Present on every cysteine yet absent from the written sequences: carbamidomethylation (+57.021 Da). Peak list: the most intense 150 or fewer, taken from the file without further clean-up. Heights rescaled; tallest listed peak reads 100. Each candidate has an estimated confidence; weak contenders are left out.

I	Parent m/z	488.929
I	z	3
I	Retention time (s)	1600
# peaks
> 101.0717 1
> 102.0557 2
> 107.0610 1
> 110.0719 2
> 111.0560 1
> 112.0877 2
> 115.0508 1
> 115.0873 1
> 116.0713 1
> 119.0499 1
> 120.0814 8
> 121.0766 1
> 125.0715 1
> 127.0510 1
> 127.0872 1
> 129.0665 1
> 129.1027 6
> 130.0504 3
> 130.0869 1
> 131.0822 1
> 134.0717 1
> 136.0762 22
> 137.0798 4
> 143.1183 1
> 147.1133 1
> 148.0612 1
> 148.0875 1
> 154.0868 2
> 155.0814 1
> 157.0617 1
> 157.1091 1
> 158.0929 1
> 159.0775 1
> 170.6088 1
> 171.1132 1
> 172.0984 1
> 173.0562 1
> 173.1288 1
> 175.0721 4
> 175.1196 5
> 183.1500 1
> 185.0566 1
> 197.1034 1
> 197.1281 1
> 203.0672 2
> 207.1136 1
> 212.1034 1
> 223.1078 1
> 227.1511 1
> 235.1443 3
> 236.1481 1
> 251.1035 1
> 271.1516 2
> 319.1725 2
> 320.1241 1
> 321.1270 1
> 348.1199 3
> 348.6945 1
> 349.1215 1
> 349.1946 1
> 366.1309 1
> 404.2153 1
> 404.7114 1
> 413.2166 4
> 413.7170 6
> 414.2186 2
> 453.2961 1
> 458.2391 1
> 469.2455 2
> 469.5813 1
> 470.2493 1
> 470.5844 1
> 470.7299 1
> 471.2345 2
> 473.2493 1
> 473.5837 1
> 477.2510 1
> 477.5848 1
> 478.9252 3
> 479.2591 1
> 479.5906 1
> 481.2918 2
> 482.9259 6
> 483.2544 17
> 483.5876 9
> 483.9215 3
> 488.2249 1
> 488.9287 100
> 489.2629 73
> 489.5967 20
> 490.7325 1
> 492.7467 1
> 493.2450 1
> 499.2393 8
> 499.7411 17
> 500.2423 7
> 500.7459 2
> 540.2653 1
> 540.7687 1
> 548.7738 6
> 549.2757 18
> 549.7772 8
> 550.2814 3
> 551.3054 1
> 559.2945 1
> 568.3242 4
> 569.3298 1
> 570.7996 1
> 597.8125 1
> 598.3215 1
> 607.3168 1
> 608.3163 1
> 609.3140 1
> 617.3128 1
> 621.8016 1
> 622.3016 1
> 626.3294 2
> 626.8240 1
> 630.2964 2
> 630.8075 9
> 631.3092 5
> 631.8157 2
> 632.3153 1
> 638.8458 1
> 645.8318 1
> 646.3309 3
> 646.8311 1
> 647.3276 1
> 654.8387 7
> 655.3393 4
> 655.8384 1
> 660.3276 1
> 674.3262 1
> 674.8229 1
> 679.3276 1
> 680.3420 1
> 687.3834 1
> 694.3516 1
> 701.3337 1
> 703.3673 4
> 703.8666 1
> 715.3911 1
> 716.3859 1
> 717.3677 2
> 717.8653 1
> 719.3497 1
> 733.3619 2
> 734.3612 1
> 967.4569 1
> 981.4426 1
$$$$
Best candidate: RGGPISFSSSR[Methyl]SGR (confidence 85%)
Modifications: methylation on R11
Elemental formula: C60H101N23O20
Monoisotopic mass: 1463.7593 Da
Intensity explained: 55%
Bond coverage: 8 of 13
Measured neutral mass: 1463.765 Da
Order not fixed by the main ion series: P4-I5, S8-R11, S12-G13
Annotated peaks:
mz,ion
112.0877,R-NH3 immonium
120.0814,F immonium
157.1091,y1-H2O
158.0929,y1-NH3
175.1196,y1
197.1034,b2-NH3
212.1034,internal-GGP
271.1516,b3
319.1725,y3
349.1946,b7-H2O++
453.2961,a5
481.2918,b5
482.9259,precursor-H2O+++
483.2544,precursor-NH3+++
483.5876,precursor-NH3+++ isotope
483.9215,precursor-NH3+++ 2nd isotope
488.9287,precursor+++
489.2629,precursor+++ isotope
489.5967,precursor+++ 2nd isotope
492.7467,y9++
493.2450,y9++ isotope
559.2945,y5-NH3
568.3242,b6
569.3298,b6 isotope
597.8125,y11++
608.3163,b12-H2O++
626.3294,y12++
645.8318,b13++
646.3309,y6-NH3
654.8387,y13++
655.3393,y13++ isotope
655.8384,y13++ 2nd isotope
715.3911,b7
733.3619,y7-NH3
734.3612,y7-NH3 isotope
967.4569,y9-NH3

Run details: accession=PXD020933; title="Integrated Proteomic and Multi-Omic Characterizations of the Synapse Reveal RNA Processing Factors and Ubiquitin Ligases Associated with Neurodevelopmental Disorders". The study's record names Homo sapiens and Mus musculus. Digested with trypsin. The instrument in this experiment was Q Exactive; ions were fragmented by HCD.